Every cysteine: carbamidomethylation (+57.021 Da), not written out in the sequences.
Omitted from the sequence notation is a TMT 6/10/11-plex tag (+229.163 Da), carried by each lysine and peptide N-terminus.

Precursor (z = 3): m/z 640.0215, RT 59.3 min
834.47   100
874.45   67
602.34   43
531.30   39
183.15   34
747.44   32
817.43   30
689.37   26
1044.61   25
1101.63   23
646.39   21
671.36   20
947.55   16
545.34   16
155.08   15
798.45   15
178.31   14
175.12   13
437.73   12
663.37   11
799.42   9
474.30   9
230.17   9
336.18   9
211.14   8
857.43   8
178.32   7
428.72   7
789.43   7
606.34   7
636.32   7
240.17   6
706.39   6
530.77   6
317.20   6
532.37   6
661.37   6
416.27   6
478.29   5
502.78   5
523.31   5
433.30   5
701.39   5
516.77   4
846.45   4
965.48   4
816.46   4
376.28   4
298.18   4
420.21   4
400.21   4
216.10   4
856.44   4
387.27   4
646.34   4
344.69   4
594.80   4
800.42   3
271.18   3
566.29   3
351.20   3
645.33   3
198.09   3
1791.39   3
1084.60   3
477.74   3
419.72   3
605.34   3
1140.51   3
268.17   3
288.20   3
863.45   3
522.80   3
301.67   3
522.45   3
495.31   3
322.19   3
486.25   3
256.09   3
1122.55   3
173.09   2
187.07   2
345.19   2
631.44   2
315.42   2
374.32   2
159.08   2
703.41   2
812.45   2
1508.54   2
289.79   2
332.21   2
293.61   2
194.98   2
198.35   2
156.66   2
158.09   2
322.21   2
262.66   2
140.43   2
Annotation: 175.12: y1 +R, 288.20: y2 +I, 387.27: y3 +V, 474.30: y4 +S, 545.34: y5 +A, 646.39: y6 +T, 747.44: y7 +T, 834.47: y8 +S, 947.55: y9 +I, 1044.61: y10 +P, 522.80: y10²⁺, 1101.63: y11 +G, 317.20: b1 +S, 416.27: b2 +V, 531.30: b3 +D, 602.34: b4 +A, 689.37: b5 +S, 817.43: b6 +Q, 874.45: b7 +G, 158.09: y1-NH3, 271.18: y2-NH3, 816.46: y8-H2O, 606.34: y12-H2O²⁺, 671.36: b5-H2O, 799.42: b6-H2O, 856.44: b7-H2O, 857.43: b7-NH3, 661.37: a5, 789.43: a6, 846.45: a7, 155.08: GP internal, 159.08: AS internal, 173.09: TA internal, 183.15: PI-CO internal, 187.07: DA internal, 198.09: SQ-H2O internal, 211.14: PI internal, 216.10: SQ internal, 268.17: GPI internal, 298.18: PIS internal, 230.17: cleaved tag
Candidates, best first:
- SVDASQGPISTTASVIR [very high]
Modified residues: only the fixed ones
Elemental formula: C78[13C]4H141N22[15N]O29
Monoisotopic mass: 1917.0370 Da
Mass error: +2.9 ppm
Bond coverage: 16 of 16
Precursor neutral mass: 1917.043 Da
Order taken from the database: none

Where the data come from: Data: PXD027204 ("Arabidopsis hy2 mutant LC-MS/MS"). The sample is from Arabidopsis thaliana. Sample details: strain: Col-4; material: seedlings; genotype: wild type; medium: half-strength Murashige and Skoog, 1% sucrose, agar; fraction: 5. Enzyme used for proteolysis: trypsin. The measurements used Orbitrap Fusion Lumos as the mass spectrometer and HCD for fragmentation.